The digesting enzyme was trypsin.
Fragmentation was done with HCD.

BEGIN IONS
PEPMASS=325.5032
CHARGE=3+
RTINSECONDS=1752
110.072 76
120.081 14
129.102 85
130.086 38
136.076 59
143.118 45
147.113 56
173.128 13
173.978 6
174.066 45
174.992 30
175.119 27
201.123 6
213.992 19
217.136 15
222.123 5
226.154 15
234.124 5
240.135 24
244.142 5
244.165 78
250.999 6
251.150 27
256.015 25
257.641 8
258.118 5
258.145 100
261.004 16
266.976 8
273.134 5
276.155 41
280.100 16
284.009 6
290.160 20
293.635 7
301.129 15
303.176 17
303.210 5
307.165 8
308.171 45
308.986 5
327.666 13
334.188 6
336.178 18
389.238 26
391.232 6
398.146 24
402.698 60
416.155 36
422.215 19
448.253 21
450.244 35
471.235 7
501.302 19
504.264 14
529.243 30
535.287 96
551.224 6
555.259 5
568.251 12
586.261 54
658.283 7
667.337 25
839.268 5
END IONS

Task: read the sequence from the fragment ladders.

The precursor, m/z 325.5032 with charge state 3+, has neutral mass 973.488 Da.

y series, reading in from the C-terminus, initial value water plus a proton (19.018):
y1 147.113: +128.095 = K
y2 276.155: +129.042 = perhaps E
y3 389.238: +113.083 = L/I
y4 504.264: +115.026 = D
The last y ion falls 470.23 short of MH+, which corresponds to a stretch of undetermined residues

b ions, from the N-terminus, starting at a proton (1.007):
b? 308.171: +307.164 = a stretch of undetermined residues
b? 471.235: +163.064 = Y
b? 586.261: +115.026 = D
Gap between the last b ion and the whole peptide (MH+, less water): 370.22 = a stretch of undetermined residues

Sequence with mass gaps: <gap 307.164>YDL<gap 129.042>K. Read L as L or I.

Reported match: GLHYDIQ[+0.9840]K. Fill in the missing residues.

GLH weighs 307.164, for the gap of 307.164.
Q[+0.9840] weighs 129.043, for the gap of 129.042.
The whole peptide comes to 973.487 Da, against 973.488 measured.

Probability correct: 0.99
Fragment matches: [(110.072, "imm. H"), (129.102, "y(1)-H2O"), (130.086, "y(1)-NH3"), (136.076, "imm. Y"), (143.118, "a(2)"), (147.113, "y(1)"), (258.145, "y(2)-H2O"), (276.155, "y(2)"), (290.160, "b(3)-H2O"), (293.635, "b(5)^2+"), (308.171, "b(3)"), (389.238, "y(3)"), (402.698, "y(6)^2+"), (416.155, "int HYD"), (471.235, "b(4)"), (504.264, "y(4)"), (529.243, "int LHYD"), (568.251, "b(5)-H2O"), (586.261, "b(5)")]